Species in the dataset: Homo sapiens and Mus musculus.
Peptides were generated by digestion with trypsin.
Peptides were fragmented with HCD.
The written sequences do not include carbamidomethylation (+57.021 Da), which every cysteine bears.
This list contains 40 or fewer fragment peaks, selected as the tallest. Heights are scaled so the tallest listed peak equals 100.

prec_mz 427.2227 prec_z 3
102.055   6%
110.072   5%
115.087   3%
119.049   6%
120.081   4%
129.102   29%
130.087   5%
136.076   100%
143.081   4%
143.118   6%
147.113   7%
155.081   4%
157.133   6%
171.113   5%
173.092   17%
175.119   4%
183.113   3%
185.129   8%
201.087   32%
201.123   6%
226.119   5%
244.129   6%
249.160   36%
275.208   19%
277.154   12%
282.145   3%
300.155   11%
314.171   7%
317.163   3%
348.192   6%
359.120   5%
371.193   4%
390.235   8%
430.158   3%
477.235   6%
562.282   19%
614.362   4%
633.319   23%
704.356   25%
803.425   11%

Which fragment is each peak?
y1 +K 147.113, y2 +K 275.208, y3 +D 390.235, y5 +GD 562.282, y6 +A 633.319, y6++ 317.163, y7 +A 704.356, y8 +V 803.425, b2 +YL 277.154, b3 +A 348.192, b4 +E 477.235, y1-H2O 129.102, y1-NH3 130.087, y4-H2O++ 244.129, a2 249.160, internal AA-CO 115.087, internal AA 143.081, internal VA-CO 143.118, internal LA-CO 157.133, internal VA 171.113, internal AE-CO 173.092, internal LA 185.129, internal AE 201.087, internal AEV-H2O 282.145, internal AEV 300.155, internal LAE 314.171, internal AGDD 359.120, internal AEVA 371.193, immonium E 102.055, immonium Y 136.076

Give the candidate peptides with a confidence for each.
YLAEVAAGDDKK 99%

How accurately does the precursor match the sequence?
The error is +0.5 ppm relative to the theoretical m/z of 427.2225.

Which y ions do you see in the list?
y1, y2, y3, y5, y6, y7 and y8.